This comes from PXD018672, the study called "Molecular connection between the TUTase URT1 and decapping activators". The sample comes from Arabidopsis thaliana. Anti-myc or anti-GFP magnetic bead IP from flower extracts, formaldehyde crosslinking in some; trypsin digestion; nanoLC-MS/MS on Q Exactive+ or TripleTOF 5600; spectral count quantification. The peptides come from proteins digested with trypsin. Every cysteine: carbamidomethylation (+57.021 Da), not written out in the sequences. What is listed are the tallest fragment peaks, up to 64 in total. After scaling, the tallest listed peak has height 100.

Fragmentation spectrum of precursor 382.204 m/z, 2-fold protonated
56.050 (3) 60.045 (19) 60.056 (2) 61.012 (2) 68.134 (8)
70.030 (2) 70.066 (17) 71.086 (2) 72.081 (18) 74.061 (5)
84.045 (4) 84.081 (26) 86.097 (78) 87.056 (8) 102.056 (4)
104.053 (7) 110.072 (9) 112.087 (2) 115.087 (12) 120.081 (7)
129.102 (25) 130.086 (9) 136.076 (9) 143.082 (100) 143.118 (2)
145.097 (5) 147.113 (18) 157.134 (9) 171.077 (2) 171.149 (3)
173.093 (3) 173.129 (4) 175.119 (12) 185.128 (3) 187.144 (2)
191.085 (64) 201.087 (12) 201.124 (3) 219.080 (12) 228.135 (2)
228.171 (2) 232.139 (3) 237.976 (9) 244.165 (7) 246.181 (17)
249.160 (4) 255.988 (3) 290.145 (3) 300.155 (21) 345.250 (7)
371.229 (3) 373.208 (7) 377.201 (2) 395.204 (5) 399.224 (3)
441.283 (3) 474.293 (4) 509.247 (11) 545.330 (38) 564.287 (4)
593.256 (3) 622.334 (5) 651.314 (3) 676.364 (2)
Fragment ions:
60.045  a1
72.081  imm(V)
84.045  imm(E-H2O)
84.081  imm(K-NH3)
102.056  imm(E)
104.053  imm(M)
129.102  y1-H2O
130.086  y1-NH3
147.113  y1
191.085  a2
219.080  b2
228.171  y2-H2O
246.181  y2
300.155  internal AEV
345.250  y3
399.224  internal AEVV
474.293  y4
545.330  y5
676.364  y6
Candidate: SMAEVVK, probability 95%
Modifications: none
Chemical formula: C32H58N8O11S
Observed mass: 762.393 Da
Stretches of unproven order: none